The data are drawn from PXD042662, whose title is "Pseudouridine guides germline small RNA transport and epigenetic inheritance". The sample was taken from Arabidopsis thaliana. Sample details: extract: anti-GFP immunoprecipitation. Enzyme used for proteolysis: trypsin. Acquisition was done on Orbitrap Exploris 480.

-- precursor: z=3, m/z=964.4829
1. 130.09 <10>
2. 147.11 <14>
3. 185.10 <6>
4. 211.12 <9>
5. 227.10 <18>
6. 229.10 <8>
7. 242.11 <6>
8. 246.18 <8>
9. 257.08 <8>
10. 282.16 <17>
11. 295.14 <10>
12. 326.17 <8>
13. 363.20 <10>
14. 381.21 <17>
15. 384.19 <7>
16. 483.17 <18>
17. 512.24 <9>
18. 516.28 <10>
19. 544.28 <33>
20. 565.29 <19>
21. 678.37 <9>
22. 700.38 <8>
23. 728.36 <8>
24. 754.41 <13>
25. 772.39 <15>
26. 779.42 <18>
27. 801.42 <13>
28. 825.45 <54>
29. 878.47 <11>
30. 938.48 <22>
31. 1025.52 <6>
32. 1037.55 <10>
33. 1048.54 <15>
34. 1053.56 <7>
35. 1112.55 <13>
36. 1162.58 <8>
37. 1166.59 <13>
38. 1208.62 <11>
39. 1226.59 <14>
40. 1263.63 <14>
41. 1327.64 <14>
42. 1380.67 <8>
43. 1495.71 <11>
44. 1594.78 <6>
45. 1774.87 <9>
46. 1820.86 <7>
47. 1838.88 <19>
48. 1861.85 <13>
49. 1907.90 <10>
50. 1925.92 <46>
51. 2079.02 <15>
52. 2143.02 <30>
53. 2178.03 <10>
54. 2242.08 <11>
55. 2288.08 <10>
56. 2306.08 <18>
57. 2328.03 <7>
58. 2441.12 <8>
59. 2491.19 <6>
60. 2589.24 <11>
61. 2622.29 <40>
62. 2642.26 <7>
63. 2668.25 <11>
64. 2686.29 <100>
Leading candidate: [Delta:H(2)C(2)]-TTPPSVYPLAPGSAAQTNSM[Oxidation]VTLGC[Methylthio]LVK
Assignment confidence: medium, 80%
Other contenders: none
Annotation: 130.09 (y1-NH3); 147.11 (y1); 242.11 (internal PGS); 246.18 (y2); 326.17 (b3); 381.21 (y7-H2O^2+); 384.19 (internal PGSAA); 512.24 (internal PGSAAQ); 544.28 (internal PPSVY); 565.29 (y5); 678.37 (y6); 728.36 (y13^2+); 772.39 (b7); 779.42 (y7); 878.47 (y8); 1025.52 (y9); 1053.56 (b10); 1112.55 (y10); 1226.59 (y11); 1327.64 (y12); 1774.87 (y18-CH4SO); 1820.86 (y18-H2O); 1838.88 (y18)